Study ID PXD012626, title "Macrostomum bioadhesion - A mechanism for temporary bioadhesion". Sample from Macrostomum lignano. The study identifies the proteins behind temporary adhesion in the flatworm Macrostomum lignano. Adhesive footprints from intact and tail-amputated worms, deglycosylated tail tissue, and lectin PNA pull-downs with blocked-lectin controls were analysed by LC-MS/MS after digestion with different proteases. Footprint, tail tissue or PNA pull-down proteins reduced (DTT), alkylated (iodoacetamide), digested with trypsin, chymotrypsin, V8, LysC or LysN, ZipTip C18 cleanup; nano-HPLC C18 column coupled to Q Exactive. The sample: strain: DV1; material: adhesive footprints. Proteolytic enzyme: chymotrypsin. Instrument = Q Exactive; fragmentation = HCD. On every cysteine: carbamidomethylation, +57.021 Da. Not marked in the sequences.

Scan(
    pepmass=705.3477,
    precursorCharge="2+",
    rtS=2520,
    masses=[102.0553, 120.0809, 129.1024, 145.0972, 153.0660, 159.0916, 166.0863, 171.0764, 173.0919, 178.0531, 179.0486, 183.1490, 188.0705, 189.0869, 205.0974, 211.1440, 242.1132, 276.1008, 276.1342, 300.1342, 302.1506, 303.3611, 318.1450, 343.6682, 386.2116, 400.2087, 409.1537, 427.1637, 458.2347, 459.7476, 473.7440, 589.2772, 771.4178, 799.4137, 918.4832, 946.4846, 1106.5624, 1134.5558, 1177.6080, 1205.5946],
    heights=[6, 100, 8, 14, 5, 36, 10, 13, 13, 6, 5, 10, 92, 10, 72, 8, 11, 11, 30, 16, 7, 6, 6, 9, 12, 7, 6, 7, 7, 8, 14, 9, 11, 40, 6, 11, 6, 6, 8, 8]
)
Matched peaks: 205.0974 y1, 276.1342 y2, 173.0919 b2, 458.2347 b4, 589.2772 b5, 343.6682 b6(2+), 799.4137 b7, 400.2087 b7(2+), 946.4846 b8, 473.7440 b8(2+), 1134.5558 b10, 1205.5946 b11, 145.0972 a2, 771.4178 a7, 918.4832 a8, 1106.5624 a10, 1177.6080 a11, 171.0764 internal ST-18, 183.1490 internal PI-28, 189.0869 internal ST, 211.1440 internal PI, 102.0553 imm(E), 120.0809 imm(F), 159.0916 imm(W)
Suggested sequence: TAERMPIFSTAW
Confidence: confident
Mods: none; Chemical formula: C64H96N16O18S; Theoretical neutral mass: 1408.6809 Da; Cleavages seen: 8 of 11; Residues whose order the peaks leave open: T1-A2, E3-R4, S9-T10